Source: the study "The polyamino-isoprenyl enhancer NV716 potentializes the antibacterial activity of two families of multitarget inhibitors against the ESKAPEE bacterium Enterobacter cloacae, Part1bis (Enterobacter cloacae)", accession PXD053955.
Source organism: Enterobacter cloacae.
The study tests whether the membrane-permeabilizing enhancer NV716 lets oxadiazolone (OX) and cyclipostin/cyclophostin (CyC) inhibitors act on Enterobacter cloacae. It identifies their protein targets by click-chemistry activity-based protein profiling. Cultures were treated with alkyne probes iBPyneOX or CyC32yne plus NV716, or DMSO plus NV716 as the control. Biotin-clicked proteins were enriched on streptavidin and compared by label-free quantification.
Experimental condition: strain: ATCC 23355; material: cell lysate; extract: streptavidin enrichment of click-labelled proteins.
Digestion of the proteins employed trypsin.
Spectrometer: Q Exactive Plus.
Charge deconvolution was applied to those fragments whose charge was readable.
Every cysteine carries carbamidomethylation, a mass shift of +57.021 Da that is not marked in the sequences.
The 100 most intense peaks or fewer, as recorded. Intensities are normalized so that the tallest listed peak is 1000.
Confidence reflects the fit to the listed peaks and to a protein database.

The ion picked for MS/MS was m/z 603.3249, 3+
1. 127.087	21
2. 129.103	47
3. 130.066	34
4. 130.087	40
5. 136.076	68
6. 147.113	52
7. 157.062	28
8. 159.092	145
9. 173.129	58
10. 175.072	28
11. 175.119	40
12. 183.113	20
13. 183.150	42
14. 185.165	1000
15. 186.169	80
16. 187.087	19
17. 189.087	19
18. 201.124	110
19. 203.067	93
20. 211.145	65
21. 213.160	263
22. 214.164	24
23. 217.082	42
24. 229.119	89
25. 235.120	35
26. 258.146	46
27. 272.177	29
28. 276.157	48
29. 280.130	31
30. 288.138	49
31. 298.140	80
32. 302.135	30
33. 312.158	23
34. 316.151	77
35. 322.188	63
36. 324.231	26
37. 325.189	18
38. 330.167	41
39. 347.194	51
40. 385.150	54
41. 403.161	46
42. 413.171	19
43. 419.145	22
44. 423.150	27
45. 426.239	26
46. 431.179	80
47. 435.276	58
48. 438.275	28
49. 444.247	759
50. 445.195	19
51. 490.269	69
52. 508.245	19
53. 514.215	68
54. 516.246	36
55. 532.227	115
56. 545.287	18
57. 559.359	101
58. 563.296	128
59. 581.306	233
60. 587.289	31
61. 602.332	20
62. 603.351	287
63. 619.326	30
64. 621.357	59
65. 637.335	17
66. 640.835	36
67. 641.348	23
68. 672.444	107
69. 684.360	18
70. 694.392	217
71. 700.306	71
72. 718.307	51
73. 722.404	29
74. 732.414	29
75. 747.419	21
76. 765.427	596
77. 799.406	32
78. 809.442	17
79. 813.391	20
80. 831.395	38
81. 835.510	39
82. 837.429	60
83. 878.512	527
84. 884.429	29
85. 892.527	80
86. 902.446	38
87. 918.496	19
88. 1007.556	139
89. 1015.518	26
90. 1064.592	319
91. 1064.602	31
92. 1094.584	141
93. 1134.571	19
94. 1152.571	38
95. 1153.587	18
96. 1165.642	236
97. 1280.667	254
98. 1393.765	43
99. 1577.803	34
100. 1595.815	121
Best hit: LVSDIDTWLALHPAEK, very high, 99%
Mods: none
Formula: C83H130N20O25
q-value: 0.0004
Source protein: 2-succinyl-5-enolpyruvyl-6-hydroxy-3-cyclohexene-1-carboxylate synthase (menD, A0AA42U9N2)
Position in protein: 326-341
Species: Enterobacter cloacae
Ion assignments:
185.17 → a2
444.25 → y4
765.43 → y7
878.51 → y8
1064.59 → y9
213.16 → b2
1280.67 → y11
1165.64 → y10
581.31 → y5
694.39 → y6
159.09 → W immonium
563.30 → y5-H2O
1595.82 → y14
201.12 → DI-CO internal
203.07 → SD internal
229.12 → DI internal
298.14 → PAE internal
186.17 → a2 isotope
431.18 → SDID internal
316.15 → SDI internal
322.19 → ALH internal
435.28 → LALH internal
385.15 → DTW-H2O internal
147.11 → y1
347.19 → y3
288.14 → TW internal
276.16 → y2
129.10 → y1-H2O
258.15 → y2-H2O
403.16 → DTW internal
1393.77 → y12
217.08 → DT internal
330.17 → y3-NH3
130.09 → y1-NH3
516.25 → IDTW internal
640.84 → y11++
235.12 → HP internal
1577.80 → y14-H2O
280.13 → PAE-H2O internal
302.14 → VSD internal
175.07 → SD-CO internal
426.24 → y4-H2O
214.16 → b2 isotope
641.35 → y11++ isotope
747.42 → y7-H2O
189.09 → DT-CO internal
445.20 → DIDT internal